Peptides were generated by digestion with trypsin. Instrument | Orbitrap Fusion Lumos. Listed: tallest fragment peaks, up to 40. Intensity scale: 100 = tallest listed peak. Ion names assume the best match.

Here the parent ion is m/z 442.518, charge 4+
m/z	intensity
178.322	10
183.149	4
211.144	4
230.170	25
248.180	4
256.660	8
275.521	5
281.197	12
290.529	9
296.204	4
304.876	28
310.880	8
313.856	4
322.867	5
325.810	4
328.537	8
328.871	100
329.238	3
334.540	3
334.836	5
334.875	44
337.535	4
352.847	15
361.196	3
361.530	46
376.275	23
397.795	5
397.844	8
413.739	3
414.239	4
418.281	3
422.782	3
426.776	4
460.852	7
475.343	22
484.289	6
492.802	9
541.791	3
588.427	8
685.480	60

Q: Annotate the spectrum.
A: 376.275 y1; 475.343 y2; 588.427 y3; 685.480 y4; 541.791 b5^2; 361.530 b5^3; 256.660 b3-98^2; 492.802 b5-98^2; 230.170 tag ion

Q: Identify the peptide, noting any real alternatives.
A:
1) [+229.1629]-RGS[+79.9663]K[+229.1629]DPLVK[+229.1629]: very high